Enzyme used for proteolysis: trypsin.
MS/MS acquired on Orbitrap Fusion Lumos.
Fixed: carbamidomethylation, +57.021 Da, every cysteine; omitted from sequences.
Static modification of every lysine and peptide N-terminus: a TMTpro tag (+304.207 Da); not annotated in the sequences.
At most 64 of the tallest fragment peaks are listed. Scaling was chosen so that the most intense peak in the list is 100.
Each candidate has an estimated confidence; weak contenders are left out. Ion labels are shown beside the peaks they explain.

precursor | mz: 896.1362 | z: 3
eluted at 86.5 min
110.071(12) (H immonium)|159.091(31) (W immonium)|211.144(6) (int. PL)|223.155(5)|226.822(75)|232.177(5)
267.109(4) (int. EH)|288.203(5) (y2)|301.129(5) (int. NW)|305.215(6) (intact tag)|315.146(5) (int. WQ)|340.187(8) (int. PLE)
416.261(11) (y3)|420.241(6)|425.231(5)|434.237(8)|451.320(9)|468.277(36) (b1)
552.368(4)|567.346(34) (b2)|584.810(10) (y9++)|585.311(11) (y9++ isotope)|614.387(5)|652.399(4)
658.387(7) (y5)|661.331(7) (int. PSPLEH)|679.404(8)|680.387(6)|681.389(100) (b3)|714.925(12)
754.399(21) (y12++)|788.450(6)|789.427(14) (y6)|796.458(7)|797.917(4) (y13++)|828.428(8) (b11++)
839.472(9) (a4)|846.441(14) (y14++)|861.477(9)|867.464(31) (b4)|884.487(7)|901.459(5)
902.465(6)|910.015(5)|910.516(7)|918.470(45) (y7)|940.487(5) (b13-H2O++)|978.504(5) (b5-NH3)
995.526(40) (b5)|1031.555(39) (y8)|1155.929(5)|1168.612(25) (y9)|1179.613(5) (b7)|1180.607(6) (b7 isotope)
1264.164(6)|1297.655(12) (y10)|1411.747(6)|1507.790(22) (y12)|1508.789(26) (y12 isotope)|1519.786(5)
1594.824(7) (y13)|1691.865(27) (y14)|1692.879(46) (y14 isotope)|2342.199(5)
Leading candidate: YVNWQPSPLEHIEMLEQLR
Certainty: 0.99
Other candidates: none in contention
Mods: only the fixed ones; Backbone bonds with an ion: 15 of 18; Stretches of unproven order: P8-L9, L15-E16, L18-R19